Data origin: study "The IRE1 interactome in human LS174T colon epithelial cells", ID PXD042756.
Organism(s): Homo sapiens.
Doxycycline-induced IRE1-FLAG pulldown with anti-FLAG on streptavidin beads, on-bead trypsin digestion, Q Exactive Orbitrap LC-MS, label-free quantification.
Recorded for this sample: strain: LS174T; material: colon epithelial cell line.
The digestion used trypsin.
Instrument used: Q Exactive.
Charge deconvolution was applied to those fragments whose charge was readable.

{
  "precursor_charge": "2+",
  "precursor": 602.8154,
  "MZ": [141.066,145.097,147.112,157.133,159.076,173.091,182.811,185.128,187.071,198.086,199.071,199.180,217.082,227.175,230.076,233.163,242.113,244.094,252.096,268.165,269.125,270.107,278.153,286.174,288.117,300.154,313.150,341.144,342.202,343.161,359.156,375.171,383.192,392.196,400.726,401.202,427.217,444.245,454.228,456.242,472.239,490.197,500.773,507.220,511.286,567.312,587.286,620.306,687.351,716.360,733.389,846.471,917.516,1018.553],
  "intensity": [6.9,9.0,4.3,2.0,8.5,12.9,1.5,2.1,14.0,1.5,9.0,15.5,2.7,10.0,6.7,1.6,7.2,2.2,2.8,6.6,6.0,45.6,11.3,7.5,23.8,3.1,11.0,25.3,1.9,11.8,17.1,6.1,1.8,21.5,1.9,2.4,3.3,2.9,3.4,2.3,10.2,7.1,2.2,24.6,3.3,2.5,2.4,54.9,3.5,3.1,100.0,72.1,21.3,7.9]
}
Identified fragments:
mz,ion
733.389,y(6)
846.471,y(7)
620.306,y(5)
270.107,b(3)-H2O
341.144,b(4)-H2O
507.220,y(4)
288.117,b(3)
392.196,y(3)
917.516,y(8)
359.156,b(4)
199.180,LL-CO internal
187.071,b(2)
173.091,TA internal
343.161,LDN internal
278.153,y(2)
472.239,b(5)
227.175,LL internal
145.097,TA-CO internal
199.071,DT-H2O internal
159.076,a(2)
1018.553,y(9)
286.174,TAL internal
490.197,y(4)-NH3
230.076,DN internal
268.165,TAL-H2O internal
375.171,y(3)-NH3
147.112,y(1)
454.228,b(5)-H2O
716.360,y(6)-NH3
444.245,a(5)
217.082,DT internal
567.312,b(6)-H2O
401.202,DTAL internal
456.242,LLDN internal
500.773,y(9)-H2O^2+
185.128,AL internal
157.133,AL-CO internal
342.202,LLD internal
Sequence: ADTALLLDNMK [0.99]
Mods: none | Elemental formula: C51H89N13O18S | Bond coverage: 9 of 10 | Source protein: Anterior gradient protein 2 homolog (AGR2, O95994) | Position in protein: 155-165 | Precursor neutral mass: 1203.616 Da | Stretches of unproven order: A1-D2